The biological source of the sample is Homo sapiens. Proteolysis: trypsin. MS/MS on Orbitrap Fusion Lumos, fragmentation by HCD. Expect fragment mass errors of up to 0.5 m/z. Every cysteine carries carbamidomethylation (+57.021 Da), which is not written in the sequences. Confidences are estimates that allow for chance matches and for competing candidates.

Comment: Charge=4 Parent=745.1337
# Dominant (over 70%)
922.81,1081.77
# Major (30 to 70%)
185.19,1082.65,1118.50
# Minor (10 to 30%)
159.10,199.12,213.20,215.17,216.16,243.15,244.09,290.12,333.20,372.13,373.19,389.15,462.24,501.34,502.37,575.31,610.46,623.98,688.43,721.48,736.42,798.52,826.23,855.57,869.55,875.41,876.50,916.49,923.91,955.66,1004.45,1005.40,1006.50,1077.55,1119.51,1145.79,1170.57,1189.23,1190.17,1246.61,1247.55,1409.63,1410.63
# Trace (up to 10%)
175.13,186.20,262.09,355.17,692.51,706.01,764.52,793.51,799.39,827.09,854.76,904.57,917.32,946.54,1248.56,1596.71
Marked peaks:
y1 +R: 175.13
y3 +TG: 333.20
y4 +E: 462.24
y5 +I: 575.31
y6 +I: 688.43
y8 +EE: 946.54
y10 +GD: 1118.50
y11 +K: 1246.61
y11 2+: 623.98
y12 +Y: 1409.63
y13 2+ +W: 798.52
y15 2+ +VI: 904.57
y17 2+ +AE: 1004.45
y19 2+ +PG: 1081.77
y21 2+ +SK: 1189.23
y22 3+ +V: 826.23
y24 3+ +CE: 922.81
y25 3+ +V: 955.66
b2 +LV: 213.20
b11: 1170.57
b3-H2O: 355.17
a2: 185.19
y20 2+ or b20 2+: 1145.79
immonium W: 159.10
y10 M+1: 1119.51
y11 M+1: 1247.55
y12 M+1: 1410.63
Candidate peptides:
1. LVCEVSKPGAEVIWYKGDEEIIETGR (99%)
Mods: only the fixed ones | Calculated mass: 2976.4903 Da | Mass error: +5.2 ppm | Matched intensity: 57% | Bonds covered: 17 of 25 | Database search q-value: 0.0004 | Taxon: Homo sapiens | Residues the ladder does not order: C3-E4, S6-K7, P8-G9, A10-E11, V12-I13, G17-D18, T24-G25